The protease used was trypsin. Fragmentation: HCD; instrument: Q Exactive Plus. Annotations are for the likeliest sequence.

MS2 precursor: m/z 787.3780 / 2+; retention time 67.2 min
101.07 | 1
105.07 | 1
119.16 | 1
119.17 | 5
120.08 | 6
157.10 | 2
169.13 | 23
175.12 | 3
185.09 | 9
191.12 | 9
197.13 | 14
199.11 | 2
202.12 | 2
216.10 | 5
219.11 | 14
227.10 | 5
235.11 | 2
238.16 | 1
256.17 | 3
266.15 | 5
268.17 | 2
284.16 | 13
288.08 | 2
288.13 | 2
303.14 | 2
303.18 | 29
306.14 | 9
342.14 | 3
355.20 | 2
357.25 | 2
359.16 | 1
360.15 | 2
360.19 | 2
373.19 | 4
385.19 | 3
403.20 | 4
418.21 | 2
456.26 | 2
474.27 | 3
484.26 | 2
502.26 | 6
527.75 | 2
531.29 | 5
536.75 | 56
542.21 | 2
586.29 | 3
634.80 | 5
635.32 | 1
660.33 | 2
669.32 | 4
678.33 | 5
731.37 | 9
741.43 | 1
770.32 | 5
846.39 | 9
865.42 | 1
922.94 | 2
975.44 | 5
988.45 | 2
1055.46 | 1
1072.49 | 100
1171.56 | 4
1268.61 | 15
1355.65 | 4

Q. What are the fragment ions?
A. 101.07 -> imm. Q; 120.08 -> imm. F; 157.10 -> internal SP-CO; 169.13 -> internal PV-CO; 175.12 -> y1; 185.09 -> internal SP; 191.12 -> a2; 197.13 -> internal PV; 199.11 -> internal PE-CO; 219.11 -> b2; 227.10 -> internal PE; 235.11 -> internal FS; 266.15 -> internal SPV-H2O; 284.16 -> internal SPV; 288.13 -> b3-H2O; 303.18 -> y2; 306.14 -> b3; 385.19 -> b4-H2O; 403.20 -> b4; 418.21 -> y3; 474.27 -> a5; 484.26 -> b5-H2O; 502.26 -> b5; 527.75 -> y9-H2O++; 531.29 -> y4; 536.75 -> y9++; 542.21 -> internal PEDAE; 586.29 -> y10++; 634.80 -> y11++; 660.33 -> y5; 669.32 -> y12-H2O++; 678.33 -> y12++; 731.37 -> y6; 846.39 -> y7; 975.44 -> y8; 1055.46 -> y9-NH3; 1072.49 -> y9; 1171.56 -> y10; 1268.61 -> y11; 1355.65 -> y12

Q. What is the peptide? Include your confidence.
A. AFSPVPEDAEIDQR
Estimated probability: 0.99
Alternative assignments: n/a